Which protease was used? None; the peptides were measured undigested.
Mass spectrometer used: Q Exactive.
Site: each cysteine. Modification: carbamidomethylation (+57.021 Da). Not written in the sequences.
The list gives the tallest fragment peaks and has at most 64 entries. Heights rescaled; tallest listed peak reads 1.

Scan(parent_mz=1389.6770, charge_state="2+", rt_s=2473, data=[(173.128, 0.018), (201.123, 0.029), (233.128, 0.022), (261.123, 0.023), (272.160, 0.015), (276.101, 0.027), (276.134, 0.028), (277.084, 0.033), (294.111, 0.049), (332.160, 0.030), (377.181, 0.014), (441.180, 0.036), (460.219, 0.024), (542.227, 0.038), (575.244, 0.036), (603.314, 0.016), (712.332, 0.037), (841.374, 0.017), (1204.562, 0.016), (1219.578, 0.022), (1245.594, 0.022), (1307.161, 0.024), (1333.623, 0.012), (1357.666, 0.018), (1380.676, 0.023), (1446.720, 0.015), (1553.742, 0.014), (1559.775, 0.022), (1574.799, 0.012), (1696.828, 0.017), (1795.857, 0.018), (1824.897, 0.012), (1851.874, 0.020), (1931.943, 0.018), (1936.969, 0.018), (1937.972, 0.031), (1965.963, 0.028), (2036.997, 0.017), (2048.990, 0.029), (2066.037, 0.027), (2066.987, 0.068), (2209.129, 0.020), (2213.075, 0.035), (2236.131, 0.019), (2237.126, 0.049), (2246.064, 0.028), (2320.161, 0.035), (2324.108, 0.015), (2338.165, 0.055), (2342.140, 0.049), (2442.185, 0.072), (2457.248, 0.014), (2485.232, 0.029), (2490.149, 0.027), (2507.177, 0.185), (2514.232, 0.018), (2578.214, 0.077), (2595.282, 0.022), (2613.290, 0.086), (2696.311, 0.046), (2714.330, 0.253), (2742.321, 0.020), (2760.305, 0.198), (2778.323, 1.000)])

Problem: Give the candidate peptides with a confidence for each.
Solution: SLAPYAQDTQEKLNHQLEGLTFQM[Oxidation], probability 99%

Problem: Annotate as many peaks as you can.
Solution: 2778.323 -> prec; 2507.177 -> y21; 2613.290 -> b23; 2578.214 -> y22; 2338.165 -> b21; 2237.126 -> b20; 294.111 -> y2; 542.227 -> y4; 712.332 -> y6; 441.180 -> y3; 575.244 -> int(PYAQD); 2320.161 -> b21-H2O; 277.084 -> y2-NH3; 1937.972 -> b17; 332.160 -> int(APY); 201.123 -> b2; 2048.990 -> b18-H2O; 2485.232 -> b22; 276.101 -> y2-H2O; 2490.149 -> y21-NH3; 1307.161 -> b23^2; 460.219 -> int(PYAQ); 1380.676 -> prec-H2O^2; 1245.594 -> y21-NH3^2; 1559.775 -> b14; 1219.578 -> y10; 2595.282 -> b23-H2O; 2209.129 -> a20; 173.128 -> a2; 2514.232 -> y22-CH4SO; 1357.666 -> prec-CH4SO^2; 841.374 -> y7; 1696.828 -> b15; 603.314 -> b6; 272.160 -> b3; 377.181 -> y3-CH4SO; 2457.248 -> a22; 1574.799 -> y13; 1824.897 -> b16; 1333.623 -> y11